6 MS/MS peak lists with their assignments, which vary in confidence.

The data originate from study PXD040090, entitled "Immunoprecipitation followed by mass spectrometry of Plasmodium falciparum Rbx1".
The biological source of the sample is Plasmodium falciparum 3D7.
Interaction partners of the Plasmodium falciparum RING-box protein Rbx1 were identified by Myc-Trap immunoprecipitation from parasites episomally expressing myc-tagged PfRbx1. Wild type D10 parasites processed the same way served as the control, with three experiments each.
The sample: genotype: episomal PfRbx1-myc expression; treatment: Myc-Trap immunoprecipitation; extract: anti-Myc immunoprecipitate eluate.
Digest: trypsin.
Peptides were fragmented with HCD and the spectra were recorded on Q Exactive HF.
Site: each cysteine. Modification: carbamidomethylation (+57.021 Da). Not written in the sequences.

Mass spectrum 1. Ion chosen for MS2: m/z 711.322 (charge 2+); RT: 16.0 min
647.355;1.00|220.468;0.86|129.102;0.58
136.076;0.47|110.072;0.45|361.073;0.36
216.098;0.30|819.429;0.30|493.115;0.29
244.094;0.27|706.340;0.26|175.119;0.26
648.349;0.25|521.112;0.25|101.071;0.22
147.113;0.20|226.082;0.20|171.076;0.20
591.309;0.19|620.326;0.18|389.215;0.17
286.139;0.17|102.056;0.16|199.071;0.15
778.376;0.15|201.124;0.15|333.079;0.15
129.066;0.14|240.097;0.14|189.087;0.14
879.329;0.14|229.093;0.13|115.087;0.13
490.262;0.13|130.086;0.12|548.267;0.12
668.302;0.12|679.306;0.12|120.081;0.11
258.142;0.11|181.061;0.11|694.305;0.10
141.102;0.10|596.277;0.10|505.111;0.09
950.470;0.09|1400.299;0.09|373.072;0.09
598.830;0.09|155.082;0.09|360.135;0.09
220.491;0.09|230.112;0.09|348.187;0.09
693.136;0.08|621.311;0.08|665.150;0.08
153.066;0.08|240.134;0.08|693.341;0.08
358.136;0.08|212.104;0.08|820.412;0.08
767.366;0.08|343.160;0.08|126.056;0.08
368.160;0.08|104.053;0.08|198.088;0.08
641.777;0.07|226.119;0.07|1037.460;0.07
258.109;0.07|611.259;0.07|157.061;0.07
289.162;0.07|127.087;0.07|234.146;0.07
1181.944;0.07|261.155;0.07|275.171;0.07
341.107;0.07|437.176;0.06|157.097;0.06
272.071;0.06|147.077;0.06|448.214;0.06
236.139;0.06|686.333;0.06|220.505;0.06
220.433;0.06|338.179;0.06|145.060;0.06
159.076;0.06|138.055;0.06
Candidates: {"NENNMLDTTNQK": "very high, 99%"}
Modifications: none
Formula: C55H92N18O24S
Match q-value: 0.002
Organism: Plasmodium falciparum
Measured neutral mass: 1420.629 Da
Stretches of unproven order: N1-E2
Labelled peaks: 147.113 is y1; 275.171 is y2; 389.215 is y3; 490.262 is y4; 591.309 is y5; 706.340 is y6; 819.429 is y7; 950.470 is y8; 244.094 is b2; 358.136 is b3; 129.102 is y1-18; 130.086 is y1-17; 258.142 is y2-17; 226.082 is b2-18; 341.107 is b3-17; 216.098 is a2; 101.071 is Q immonium; 102.056 is E immonium; 104.053 is M immonium

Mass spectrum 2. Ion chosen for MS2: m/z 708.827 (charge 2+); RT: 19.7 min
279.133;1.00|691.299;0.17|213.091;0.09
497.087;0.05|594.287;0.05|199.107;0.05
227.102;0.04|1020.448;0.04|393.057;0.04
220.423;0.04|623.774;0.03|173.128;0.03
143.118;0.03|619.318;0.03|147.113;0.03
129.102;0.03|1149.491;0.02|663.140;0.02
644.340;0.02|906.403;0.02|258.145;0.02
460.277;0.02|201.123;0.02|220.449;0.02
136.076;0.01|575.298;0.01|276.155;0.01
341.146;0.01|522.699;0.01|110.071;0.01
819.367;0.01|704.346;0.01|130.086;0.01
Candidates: {"GLPENSDEDALEK": "high, 90%"}
Modifications: none
Formula: C58H93N15O26
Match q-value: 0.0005
Organism: Plasmodium falciparum
Measured neutral mass: 1415.639 Da
Stretches of unproven order: G1-L2, A10-L11
Labelled peaks: 147.113 is y1; 276.155 is y2; 460.277 is y4; 575.298 is y5; 704.346 is y6; 819.367 is y7; 906.403 is y8; 1020.448 is y9; 1149.491 is y10; 623.774 is y11^2; 129.102 is y1-18; 130.086 is y1-17; 258.145 is y2-18; 143.118 is a2

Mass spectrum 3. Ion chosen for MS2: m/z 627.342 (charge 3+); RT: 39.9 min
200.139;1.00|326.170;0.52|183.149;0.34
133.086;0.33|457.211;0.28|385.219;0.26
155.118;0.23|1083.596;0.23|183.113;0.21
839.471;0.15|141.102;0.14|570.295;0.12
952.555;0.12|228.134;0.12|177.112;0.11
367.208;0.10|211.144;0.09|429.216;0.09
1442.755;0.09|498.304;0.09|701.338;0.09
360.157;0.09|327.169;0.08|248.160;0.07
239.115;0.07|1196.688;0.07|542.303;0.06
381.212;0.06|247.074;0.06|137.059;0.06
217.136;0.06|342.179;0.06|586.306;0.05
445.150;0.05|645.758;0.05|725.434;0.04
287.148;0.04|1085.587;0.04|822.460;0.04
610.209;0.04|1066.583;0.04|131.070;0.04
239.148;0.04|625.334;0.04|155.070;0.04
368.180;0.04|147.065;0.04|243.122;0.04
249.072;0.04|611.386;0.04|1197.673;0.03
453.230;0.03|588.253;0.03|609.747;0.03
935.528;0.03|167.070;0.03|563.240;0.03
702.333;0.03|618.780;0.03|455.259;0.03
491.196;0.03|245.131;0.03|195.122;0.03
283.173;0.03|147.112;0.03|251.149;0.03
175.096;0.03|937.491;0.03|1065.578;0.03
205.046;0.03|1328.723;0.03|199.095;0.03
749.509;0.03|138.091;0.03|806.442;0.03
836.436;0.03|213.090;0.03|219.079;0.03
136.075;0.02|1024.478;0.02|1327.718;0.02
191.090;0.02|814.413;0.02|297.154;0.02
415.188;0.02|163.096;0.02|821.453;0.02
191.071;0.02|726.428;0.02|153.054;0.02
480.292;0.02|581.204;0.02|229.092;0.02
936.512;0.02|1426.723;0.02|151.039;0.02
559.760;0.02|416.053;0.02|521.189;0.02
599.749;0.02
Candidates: {"NIPIDMIMINNLIHTK": "very high, 99%"}
Modifications: none
Formula: C83H142N22O23S2
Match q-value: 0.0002
Organism: Plasmodium falciparum
Measured neutral mass: 1879.004 Da
Stretches of unproven order: N1-I2, P3-I4
Labelled peaks: 147.112 is y1; 248.160 is y2; 385.219 is y3; 498.304 is y4; 611.386 is y5; 725.434 is y6; 839.471 is y7; 952.555 is y8; 1083.596 is y9; 542.303 is y9^2; 1196.688 is y10; 1327.718 is y11; 1442.755 is y12; 228.134 is b2; 367.208 is y3-18; 480.292 is y4-18; 935.528 is y8-17; 1065.578 is y9-18; 200.139 is a2; 326.170 is PID internal; 342.179 is INN internal; 360.157 is IDM internal; 455.259 is INNL internal; 457.211 is PIDM internal; 491.196 is DMIM internal; 570.295 is PIDMI internal; 701.338 is PIDMIM internal; 1328.723 is y11 M+1

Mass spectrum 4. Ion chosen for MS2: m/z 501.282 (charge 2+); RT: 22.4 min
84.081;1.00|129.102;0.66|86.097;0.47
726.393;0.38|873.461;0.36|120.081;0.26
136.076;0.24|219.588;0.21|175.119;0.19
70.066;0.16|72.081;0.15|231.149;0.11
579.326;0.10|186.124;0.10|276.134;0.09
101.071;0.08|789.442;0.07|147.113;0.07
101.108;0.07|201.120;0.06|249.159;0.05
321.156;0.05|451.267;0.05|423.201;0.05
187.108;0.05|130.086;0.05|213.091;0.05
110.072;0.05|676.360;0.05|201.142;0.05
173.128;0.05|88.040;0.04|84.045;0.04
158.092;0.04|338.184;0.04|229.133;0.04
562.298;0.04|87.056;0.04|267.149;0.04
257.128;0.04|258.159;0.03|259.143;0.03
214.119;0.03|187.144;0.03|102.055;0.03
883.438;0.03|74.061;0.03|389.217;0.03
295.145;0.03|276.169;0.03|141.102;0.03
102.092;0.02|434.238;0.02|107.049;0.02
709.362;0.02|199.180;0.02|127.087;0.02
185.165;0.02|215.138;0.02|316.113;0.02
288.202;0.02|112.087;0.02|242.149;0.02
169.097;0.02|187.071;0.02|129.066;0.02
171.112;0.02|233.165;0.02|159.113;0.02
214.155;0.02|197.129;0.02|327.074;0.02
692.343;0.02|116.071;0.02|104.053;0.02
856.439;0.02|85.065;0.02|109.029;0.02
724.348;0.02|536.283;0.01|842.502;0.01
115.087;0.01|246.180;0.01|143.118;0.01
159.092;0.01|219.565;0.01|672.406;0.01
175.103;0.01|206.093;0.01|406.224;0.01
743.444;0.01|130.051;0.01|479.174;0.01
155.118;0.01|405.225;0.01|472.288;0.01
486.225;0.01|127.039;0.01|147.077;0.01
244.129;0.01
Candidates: {"KFFQIYR": "very high, 99%"}
Modifications: none
Formula: C50H72N12O10
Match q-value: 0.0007
Organism: Plasmodium falciparum
Measured neutral mass: 1000.549 Da
Stretches of unproven order: none
Labelled peaks: 175.119 is y1; 338.184 is y2; 451.267 is y3; 579.326 is y4; 726.393 is y5; 873.461 is y6; 276.169 is b2; 158.092 is y1-17; 321.156 is y2-17; 434.238 is y3-17; 562.298 is y4-17; 709.362 is y5-17; 856.439 is y6-17; 258.159 is b2-18; 259.143 is b2-17; 405.225 is b3-18; 267.149 is b4-18^2; 101.108 is a1; 389.217 is FQI internal; 423.201 is FFQ internal; 536.283 is FFQI internal; 84.045 is Q-17 immonium; 84.081 is K-17 immonium; 86.097 is L/I immonium; 101.071 is Q immonium; 112.087 is R-17 immonium; 120.081 is F immonium; 136.076 is Y immonium

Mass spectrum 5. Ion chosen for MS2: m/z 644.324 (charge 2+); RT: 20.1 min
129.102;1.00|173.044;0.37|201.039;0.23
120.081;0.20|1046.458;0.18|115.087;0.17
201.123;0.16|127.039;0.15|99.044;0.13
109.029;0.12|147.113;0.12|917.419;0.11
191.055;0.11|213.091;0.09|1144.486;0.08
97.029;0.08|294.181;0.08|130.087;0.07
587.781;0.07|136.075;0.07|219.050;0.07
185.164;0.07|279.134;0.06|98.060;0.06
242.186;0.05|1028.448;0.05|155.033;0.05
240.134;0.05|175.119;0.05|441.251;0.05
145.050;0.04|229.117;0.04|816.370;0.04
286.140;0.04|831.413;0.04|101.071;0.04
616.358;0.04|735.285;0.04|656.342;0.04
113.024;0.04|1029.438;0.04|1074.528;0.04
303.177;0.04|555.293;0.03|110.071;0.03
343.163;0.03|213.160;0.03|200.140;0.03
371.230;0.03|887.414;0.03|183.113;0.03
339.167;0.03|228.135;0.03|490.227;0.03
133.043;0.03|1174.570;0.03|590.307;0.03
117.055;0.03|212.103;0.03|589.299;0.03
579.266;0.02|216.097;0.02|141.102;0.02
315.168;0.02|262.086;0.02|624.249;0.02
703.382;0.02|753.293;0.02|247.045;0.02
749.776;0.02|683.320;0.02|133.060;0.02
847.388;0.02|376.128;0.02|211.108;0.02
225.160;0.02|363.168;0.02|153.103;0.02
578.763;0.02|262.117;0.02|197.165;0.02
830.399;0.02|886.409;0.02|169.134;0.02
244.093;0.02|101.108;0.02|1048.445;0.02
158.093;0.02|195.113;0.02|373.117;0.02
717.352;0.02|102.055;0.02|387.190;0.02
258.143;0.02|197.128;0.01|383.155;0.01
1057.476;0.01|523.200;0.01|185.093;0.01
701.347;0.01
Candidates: {"KNKTDMEFFK": "moderate, 80%", "LKENENGCPVK": "very low, 10%", "other": "very low, 10%"}
Measured neutral mass: 1286.633 Da
Labelled peaks, assuming the first: 147.113 is y1; 294.181 is y2; 441.251 is y3; 816.370 is y6; 917.419 is y7; 847.388 is b7; 129.102 is y1-18; 130.087 is y1-17; 683.320 is y5-18; 101.108 is a1; 102.055 is E immonium; 120.081 is F immonium

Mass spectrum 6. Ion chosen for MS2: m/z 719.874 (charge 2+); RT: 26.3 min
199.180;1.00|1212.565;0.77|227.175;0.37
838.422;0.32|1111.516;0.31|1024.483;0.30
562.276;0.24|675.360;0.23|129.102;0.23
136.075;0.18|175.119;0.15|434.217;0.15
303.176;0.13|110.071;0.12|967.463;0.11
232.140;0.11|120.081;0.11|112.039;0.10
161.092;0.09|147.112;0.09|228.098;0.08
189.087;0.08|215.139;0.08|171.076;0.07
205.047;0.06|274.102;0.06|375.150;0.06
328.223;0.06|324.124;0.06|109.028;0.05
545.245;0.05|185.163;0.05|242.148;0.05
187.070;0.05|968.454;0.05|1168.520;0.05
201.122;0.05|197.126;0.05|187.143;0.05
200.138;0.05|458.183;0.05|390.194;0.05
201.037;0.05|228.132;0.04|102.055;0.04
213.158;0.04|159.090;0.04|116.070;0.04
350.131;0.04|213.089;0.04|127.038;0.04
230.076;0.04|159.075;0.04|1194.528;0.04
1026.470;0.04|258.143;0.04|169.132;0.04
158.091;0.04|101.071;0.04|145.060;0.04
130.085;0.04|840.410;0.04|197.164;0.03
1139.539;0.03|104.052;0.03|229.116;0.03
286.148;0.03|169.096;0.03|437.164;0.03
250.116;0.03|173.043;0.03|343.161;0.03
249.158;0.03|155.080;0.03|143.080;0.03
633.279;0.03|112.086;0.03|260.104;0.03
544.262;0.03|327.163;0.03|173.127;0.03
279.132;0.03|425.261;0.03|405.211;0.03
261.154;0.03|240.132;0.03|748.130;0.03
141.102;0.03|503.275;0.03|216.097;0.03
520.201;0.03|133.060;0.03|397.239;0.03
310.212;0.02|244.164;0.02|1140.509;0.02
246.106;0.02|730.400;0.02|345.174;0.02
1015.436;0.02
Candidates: {"LITSGEYIQMAGR": "very high, 99%"}
Modifications: none
Formula: C62H103N17O20S
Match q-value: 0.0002
Organism: Plasmodium falciparum
Measured neutral mass: 1437.733 Da
Stretches of unproven order: none
Labelled peaks: 175.119 is y1; 232.140 is y2; 303.176 is y3; 434.217 is y4; 562.276 is y5; 675.360 is y6; 838.422 is y7; 967.463 is y8; 1024.483 is y9; 1111.516 is y10; 1212.565 is y11; 227.175 is b2; 328.223 is b3; 158.091 is y1-17; 286.148 is y3-17; 545.245 is y5-17; 310.212 is b3-18; 397.239 is b4-18; 199.180 is a2; 145.060 is SG internal; 159.075 is GE-28 internal; 161.092 is TS-28 internal; 171.076 is TS-18 internal; 187.070 is GE internal; 187.143 is IT-28 internal; 189.087 is TS internal; 197.126 is IT-18 internal; 215.139 is IT internal; 228.098 is TSG-18 internal; 242.148 is IQ internal; 246.106 is TSG internal; 260.104 is QM internal; 274.102 is SGE internal; 350.131 is GEY internal; 375.150 is TSGE internal; 405.211 is YIQ internal; 437.164 is SGEY internal; 101.071 is Q immonium; 102.055 is E immonium; 104.052 is M immonium; 112.086 is R-17 immonium; 136.075 is Y immonium